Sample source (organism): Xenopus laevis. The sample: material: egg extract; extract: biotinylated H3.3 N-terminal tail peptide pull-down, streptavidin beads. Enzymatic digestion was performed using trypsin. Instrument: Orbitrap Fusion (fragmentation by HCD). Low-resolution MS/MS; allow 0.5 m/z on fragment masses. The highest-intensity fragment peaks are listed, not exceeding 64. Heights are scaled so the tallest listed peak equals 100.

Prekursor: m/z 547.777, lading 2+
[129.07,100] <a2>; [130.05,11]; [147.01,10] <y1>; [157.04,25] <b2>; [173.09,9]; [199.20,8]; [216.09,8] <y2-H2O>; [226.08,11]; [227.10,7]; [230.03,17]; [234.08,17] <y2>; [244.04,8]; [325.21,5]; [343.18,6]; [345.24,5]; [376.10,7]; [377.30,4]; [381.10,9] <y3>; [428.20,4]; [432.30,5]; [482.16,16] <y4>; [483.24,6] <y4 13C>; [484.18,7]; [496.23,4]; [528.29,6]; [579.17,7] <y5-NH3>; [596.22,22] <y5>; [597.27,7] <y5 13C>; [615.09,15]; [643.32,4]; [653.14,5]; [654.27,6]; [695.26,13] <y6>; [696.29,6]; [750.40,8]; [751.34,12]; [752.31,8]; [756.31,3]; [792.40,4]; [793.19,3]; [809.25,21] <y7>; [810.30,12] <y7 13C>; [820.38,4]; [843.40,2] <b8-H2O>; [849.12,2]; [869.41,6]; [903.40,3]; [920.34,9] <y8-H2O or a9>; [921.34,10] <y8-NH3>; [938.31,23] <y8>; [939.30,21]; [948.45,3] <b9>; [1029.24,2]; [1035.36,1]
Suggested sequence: GVENVNTFSK, 99%
Modifications: none
Calculated mass: 1093.5404 Da
Backbone bonds with an ion: 8 of 9
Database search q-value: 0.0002
Observed mass: 1093.539 Da
Order not shown by the fragments: G1-V2